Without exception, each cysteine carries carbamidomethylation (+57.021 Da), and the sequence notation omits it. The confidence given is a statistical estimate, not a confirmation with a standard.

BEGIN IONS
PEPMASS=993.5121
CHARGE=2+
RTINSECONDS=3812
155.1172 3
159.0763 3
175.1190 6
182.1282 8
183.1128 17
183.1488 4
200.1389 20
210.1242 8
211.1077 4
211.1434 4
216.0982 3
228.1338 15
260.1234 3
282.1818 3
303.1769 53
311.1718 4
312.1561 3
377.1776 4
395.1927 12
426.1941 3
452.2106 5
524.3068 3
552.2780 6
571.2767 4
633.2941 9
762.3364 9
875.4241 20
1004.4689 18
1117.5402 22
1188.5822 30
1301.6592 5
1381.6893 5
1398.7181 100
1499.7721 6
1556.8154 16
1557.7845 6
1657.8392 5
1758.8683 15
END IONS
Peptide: QVTTGTPIALEIQ[Deamidated]NTDQR 95%
Modified residues: deamidation on Q13 | Chemical formula: C83H140N24O32 | Matched intensity: 83% | Cleavages seen: 13 of 17 | Measured neutral mass: 1985.010 Da | Order taken from the database: Q1-V2, T4-G5, N14-D16
Annotated peaks: internal TG = 159.0763, y1 = 175.1190, internal PI-28 = 183.1488, a2 = 200.1389, b2-18 = 210.1242, b2-17 = 211.1077, internal PI = 211.1434, internal NT = 216.0982, b2 = 228.1338, internal TTG = 260.1234, internal PIA = 282.1818, y2 = 303.1769, b3-18 = 311.1718, b3-17 = 312.1561, internal PIALE = 524.3068, b6-17 = 571.2767, y5 = 633.2941, y6 = 762.3364, y7 = 875.4241, y8 = 1004.4689, y9 = 1117.5402, y10 = 1188.5822, y11 = 1301.6592, y12-17 = 1381.6893, y12 = 1398.7181, y13 = 1499.7721, y15 = 1657.8392, y16 = 1758.8683

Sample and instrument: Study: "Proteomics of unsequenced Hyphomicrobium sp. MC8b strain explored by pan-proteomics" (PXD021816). Derived from Hyphomicrobium sp. MC8b. Recorded for this sample: strain: MC8b; material: cells; medium: mineral minimal medium; time: exponential phase; genome: PRJEB40967. Digestion: trypsin. Measurements were performed with Q Exactive HF as the instrument.